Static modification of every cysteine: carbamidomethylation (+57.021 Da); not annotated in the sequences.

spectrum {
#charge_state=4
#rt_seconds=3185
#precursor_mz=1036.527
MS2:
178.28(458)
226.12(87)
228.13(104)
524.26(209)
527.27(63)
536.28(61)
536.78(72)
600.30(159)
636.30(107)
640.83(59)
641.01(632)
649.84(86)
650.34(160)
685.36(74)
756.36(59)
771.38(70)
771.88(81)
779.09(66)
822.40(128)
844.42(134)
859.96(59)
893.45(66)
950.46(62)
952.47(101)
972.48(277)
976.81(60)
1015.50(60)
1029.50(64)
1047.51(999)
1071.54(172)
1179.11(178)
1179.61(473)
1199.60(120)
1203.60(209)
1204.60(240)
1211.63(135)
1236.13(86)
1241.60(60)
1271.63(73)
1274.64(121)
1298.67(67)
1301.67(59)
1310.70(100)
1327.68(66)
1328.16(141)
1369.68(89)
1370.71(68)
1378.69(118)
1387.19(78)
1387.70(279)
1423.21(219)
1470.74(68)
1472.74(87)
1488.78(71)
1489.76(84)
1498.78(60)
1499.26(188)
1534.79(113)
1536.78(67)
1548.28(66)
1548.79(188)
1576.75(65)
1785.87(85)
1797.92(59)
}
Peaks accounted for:
636.30  y5
822.40  y7
950.46  y8
1047.51  y9
524.26  y9^2+
1203.60  y11
1274.64  y12
1488.78  y14
1179.61  y22^2+
1236.13  y23^2+
1301.67  y24^2+
1387.70  y26^2+
1423.21  y27^2+
1472.74  y28^2+
1536.78  y29^2+
844.42  b8
972.48  b9
1071.54  b10
536.28  b10^2+
1199.60  b11
600.30  b11^2+
1298.67  b12
649.84  b12^2+
685.36  b13^2+
771.38  b15^2+
1785.87  b17
893.45  b17^2+
1271.63  b24^2+
1328.16  b25^2+
1378.69  b26^2+
1470.74  b28^2+
1499.26  b29^2+
1548.79  b30^2+
1029.50  y9-H2O
1370.71  y13-NH3
756.36  b7-NH3
527.27  b10-H2O^2+
640.83  b12-H2O^2+
1369.68  b26-H2O^2+
226.12  internal PQ
228.13  internal QV
536.78  b10^2+ isotope
771.88  b15^2+ isotope
1204.60  y11 isotope
Possible peptides:
1. EIRESTGAQVQVAGDMLPN(+0.98)STERAITIAGVPQSVTECVK: 0.90
Modified residues: deamidation on N19; Formula: C173H292N50O63S2; Calculated monoisotopic mass: 4142.0624 Da; Backbone bonds with an ion: 19 of 38; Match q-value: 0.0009; Species: Homo sapiens

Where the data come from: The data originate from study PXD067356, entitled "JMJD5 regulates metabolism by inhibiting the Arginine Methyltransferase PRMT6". Organisms in this study: Homo sapiens and Mus musculus. Protein digestion was performed with trypsin. Run on Orbitrap Fusion Lumos, fragmented with HCD.